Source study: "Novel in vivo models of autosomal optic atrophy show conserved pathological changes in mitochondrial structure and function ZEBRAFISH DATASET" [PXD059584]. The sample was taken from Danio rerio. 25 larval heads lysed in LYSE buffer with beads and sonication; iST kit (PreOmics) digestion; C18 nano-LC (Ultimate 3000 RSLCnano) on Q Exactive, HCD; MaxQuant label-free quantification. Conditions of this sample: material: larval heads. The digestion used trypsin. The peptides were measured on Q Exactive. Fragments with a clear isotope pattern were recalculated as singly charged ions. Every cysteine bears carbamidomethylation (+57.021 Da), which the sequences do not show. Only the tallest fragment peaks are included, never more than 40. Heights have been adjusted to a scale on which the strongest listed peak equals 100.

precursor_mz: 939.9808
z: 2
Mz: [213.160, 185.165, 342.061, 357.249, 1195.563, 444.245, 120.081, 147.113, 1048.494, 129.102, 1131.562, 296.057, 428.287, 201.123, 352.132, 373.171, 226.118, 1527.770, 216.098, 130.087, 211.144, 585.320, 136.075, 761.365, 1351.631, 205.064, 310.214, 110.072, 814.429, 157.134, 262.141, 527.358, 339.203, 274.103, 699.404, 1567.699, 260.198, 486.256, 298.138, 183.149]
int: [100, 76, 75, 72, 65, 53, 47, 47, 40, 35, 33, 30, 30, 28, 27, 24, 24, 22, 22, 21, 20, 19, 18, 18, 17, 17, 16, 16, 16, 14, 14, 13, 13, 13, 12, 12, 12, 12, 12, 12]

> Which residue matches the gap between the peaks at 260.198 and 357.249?
Spacing 97.051 -> proline (P), residue mass 97.053.

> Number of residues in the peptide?
Its length is 18 residues.

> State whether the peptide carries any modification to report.
Yes. To report: oxidation on M10.

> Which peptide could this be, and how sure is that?
* LVVTDGVFSM(ox)DGDVAPLK [secure, 99%]

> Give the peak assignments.
y1	147.113
y2	260.198
y3	357.249
y4	428.287
y5	527.358
y7	699.404
y8	814.429
y10	1048.494
y11	1195.563
b2	213.160
b6	585.320
y1-H2O	129.102
y1-NH3	130.087
y11-CH4SO	1131.562
a2	185.165
int(PL-CO)	183.149
int(VT)	201.123
int(PL)	211.144
int(TDG)	274.103
int(VTDG)	373.171
Imm-F	120.081

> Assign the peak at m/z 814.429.
The annotation at m/z 814.429 is y8, which stands for the last 8 residues (DGDVAPLK), charge 1+.

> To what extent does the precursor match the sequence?
Compared with the calculated m/z (939.9795), the error amounts to +1.4 ppm.

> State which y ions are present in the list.
y1, y2, y3, y4, y5, y7, y8, y10 and y11.